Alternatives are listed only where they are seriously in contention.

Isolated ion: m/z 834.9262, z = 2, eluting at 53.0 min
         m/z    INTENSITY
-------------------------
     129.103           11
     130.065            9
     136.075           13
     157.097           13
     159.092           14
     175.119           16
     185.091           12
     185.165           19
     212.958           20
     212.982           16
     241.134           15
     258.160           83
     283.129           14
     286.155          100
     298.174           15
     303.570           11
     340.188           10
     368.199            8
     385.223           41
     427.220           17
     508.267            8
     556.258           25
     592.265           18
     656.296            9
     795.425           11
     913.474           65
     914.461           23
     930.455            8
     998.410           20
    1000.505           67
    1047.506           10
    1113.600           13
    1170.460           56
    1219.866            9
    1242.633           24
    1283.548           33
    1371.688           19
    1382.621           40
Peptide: SPLQ(+0.98)ELSPAQEEALR 0.99
Mods: deamidation on Q4 | Theoretical neutral mass: 1667.8366 Da | Matched intensity: 32% | Backbone bonds with an ion: 7 of 14 | From protein: 4-hydroxy-2-oxoglutarate aldolase, mitochondrial (HOGA1, Q0P5I5) | Organism: Bos taurus | Order not fixed by the main ion series: S1-P2, P8-L14
Peak labels: 175.119 = y1, 913.474 = y8, 1000.505 = y9, 1113.600 = y10, 1242.633 = y11, 1371.688 = y12, 185.091 = b2, 298.174 = b3, 427.220 = b4, 556.258 = b5, 157.097 = a2, 340.188 = PLQ(+0.98) internal

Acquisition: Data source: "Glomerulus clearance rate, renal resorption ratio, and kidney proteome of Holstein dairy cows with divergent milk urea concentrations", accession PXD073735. The sample was prepared from Bos taurus. Conditions of this sample: strain: German Holstein; material: kidney cortex and medulla; medium: total mixed ration, 15% crude protein. The proteins had been digested by trypsin. Spectrometer: Q Exactive HF.